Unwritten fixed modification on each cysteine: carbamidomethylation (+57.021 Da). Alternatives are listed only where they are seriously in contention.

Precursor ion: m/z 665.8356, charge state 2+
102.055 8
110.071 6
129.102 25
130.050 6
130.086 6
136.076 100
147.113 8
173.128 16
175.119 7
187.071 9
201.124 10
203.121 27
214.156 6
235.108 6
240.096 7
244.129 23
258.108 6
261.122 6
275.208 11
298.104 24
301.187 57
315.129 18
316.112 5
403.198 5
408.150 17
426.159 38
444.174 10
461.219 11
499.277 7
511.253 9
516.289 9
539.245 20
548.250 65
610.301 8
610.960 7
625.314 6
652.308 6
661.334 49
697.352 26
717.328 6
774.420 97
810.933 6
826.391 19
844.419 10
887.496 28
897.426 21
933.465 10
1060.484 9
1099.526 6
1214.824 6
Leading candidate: EGEQILISCPGK
Estimated probability: 99%
Competing matches: nothing close
Formula: C56H95N15O20S | Theoretical neutral mass: 1329.6599 Da | Precursor mass error: -2.4 ppm | Bond coverage: 9 of 11 | From protein: Uncharacterized protein (NEZAVI_LOCUS12840, A0A9P0HLX6) | Protein positions: 100-111 | Order not shown by the fragments: E1-G2, P10-G11
Peak assignments: a1 102.055; y1-H2O 129.102; y1-NH3 130.086; y1 147.113; internal IS-CO 173.128; b2 187.071; internal IS 201.124; internal EQ-H2O 240.096; internal EQ 258.108; b3-H2O 298.104; y3 301.187; internal GEQ 315.129; b3 316.112; b4-H2O 426.159; b4 444.174; y4 461.219; y9-H2O++ 499.277; b5-H2O 539.245; y5 548.250; y6 661.334; y7 774.420; y8 887.496

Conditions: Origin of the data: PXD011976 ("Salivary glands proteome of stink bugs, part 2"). The sample analysed here came from Nezara viridula. The sample: material: salivary glands; sex and stage: mature female; extract: soluble protein extract, trypsin digest. Proteins were subjected to digestion with trypsin. Acquisition instrument: Q Exactive Plus.